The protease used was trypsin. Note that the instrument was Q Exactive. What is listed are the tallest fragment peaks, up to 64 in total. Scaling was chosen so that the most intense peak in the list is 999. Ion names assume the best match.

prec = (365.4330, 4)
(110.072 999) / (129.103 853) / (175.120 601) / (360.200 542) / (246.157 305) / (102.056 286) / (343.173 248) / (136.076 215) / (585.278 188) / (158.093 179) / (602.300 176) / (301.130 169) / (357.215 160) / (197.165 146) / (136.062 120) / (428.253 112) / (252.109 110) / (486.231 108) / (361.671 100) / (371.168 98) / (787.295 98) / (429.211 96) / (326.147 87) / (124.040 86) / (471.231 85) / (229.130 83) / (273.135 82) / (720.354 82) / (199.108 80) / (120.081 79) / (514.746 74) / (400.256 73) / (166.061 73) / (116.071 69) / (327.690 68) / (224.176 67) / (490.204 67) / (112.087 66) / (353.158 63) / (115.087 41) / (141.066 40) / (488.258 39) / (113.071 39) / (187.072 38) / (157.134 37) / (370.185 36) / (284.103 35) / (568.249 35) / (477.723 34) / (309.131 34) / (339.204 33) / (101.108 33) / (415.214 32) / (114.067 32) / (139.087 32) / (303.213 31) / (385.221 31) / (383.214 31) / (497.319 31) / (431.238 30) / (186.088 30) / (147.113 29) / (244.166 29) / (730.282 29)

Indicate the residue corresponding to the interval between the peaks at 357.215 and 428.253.
Here the gap is 71.038, a match for alanine (A) with its residue mass of 71.037.

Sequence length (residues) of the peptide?
13 residues in total.

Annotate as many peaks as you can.
101.108 a1 | 102.056 imm(E) | 110.072 imm(H) | 112.087 imm(R-NH3) | 136.076 imm(Y) | 158.093 y1-NH3 | 175.120 y1 | 186.088 internal AN | 187.072 internal DA | 224.176 b2-H2O | 229.130 y2-NH3 | 246.157 y2 | 252.109 internal HN | 273.135 internal YH-CO | 301.130 internal YH | 309.131 internal HNG | 339.204 b3-H2O | 343.173 y3-NH3 | 357.215 b3 | 360.200 y3 | 361.671 y7-NH3++ | 370.185 y7++ | 400.256 a4 | 428.253 b4 | 429.211 b7++ | 431.238 y4 | 471.231 y5-NH3 | 477.723 b8-NH3++ | 486.231 b8++ | 488.258 y5 | 514.746 b9++ | 585.278 y6-NH3 | 602.300 y6 | 720.354 b6

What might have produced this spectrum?
KIDAEYHNGANAR (confidence 99%)

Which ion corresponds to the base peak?
That peak, m/z 110.072, is imm(H): the immonium ion of histidine.

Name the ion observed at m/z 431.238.
What appears at m/z 431.238 is y4, namely the last 4 residues (ANAR), charge 1+.

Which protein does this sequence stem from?
Heat shock protein STI1 (NCU00714, Q7SET2), residues 482 to 494.

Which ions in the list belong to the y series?
y1, y2, y3, y4, y5, y6 and y7.